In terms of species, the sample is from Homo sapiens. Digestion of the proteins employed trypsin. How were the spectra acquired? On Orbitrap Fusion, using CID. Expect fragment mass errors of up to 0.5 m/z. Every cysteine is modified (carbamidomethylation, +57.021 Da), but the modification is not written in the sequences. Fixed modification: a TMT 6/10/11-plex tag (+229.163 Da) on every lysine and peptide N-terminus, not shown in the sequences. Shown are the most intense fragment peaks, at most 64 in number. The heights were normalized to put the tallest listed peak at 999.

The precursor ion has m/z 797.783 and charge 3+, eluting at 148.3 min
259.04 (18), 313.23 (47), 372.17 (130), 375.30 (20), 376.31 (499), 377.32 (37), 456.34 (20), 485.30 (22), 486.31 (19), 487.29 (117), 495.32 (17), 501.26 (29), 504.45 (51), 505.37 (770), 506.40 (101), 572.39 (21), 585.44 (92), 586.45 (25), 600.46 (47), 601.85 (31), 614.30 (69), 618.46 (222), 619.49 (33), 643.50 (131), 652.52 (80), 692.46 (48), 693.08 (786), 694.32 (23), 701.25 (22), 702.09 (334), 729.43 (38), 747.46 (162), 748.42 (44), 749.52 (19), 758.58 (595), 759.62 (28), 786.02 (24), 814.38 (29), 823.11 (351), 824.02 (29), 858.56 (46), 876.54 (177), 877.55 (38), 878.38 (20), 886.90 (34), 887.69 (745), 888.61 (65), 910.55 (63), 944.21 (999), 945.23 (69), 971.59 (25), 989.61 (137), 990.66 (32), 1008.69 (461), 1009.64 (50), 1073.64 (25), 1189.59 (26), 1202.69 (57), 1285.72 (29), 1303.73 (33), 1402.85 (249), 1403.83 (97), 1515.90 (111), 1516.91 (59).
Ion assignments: y1 at 376.31, y1 13C at 377.32, b2 at 456.34, y2-18 at 487.29, y2 at 505.37, y2 13C at 506.40, b3 at 585.44, y3-18 at 600.46, b8^2+ at 601.85, y3 at 618.46, y3 13C at 619.49, b9-18^2+ at 643.50, b9^2+ at 652.52, b10-18^2+ at 693.08, b10^2+ at 702.09, y4-18 at 729.43, y4 at 747.46, y4 13C at 748.42, b11^2+ at 758.58, b12^2+ at 823.11, y5-18 at 858.56, y5 at 876.54, y5 13C at 877.55, b13^2+ at 887.69, b6 at 910.55, b14^2+ at 944.21, y6-18 at 971.59, y6 at 989.61, y6 13C at 990.66, b15^2+ at 1008.69, b7 at 1073.64, y8 at 1189.59, b8 at 1202.69, b9-18 at 1285.72, b9 at 1303.73, b10 at 1402.85, b10 13C at 1403.83, b11 at 1515.90, b11 13C at 1516.91
Assignment: LLEPLDYETVIEELEK, probability 99%
Modified residues: only the fixed ones; Calculated monoisotopic mass: 2390.3238 Da; Explained intensity: 90%; Bond coverage: 12 of 15; Precursor neutral mass: 2390.327 Da; Order taken from the database: L1-L2, P4-D6